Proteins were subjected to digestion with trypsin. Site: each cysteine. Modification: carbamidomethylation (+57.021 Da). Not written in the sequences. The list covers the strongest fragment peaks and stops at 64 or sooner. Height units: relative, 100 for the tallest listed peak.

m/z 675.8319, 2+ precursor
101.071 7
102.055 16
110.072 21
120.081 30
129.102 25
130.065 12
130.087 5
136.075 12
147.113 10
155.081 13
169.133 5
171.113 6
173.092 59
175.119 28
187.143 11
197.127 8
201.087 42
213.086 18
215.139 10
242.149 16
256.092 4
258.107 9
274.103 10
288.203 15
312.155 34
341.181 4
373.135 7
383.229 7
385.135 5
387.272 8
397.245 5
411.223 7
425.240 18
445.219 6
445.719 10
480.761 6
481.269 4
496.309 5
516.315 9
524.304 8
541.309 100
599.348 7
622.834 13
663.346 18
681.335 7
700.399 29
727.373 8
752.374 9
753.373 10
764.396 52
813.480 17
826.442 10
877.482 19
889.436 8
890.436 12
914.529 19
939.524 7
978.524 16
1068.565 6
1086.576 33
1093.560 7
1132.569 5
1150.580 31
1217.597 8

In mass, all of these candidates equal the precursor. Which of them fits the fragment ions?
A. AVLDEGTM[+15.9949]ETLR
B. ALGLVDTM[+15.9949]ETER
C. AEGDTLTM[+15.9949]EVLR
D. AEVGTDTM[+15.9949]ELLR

Answer: C, AEGDTLTM[+15.9949]EVLR. The b and y ion matches total 3 for A, 2 for B, 13 for C and 4 for D.

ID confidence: 99%
Annotated peaks:
a2	173.092
y6	764.396
b2	201.087
y10-CH4SO	1086.576
y10	1150.580
y6-CH4SO	700.399
y1	175.119
y7	877.482
y8-CH4SO	914.529
y5	663.346
y7-CH4SO	813.480
Imm-E	102.055
y8	978.524
y2	288.203
int. GDT	274.103
b3	258.107
y4	516.315
y3	387.272
y5-CH4SO	599.348
y9	1093.560
b4	373.135
y8-H2O++	480.761
y10-H2O	1132.569
int. GDT-H2O	256.092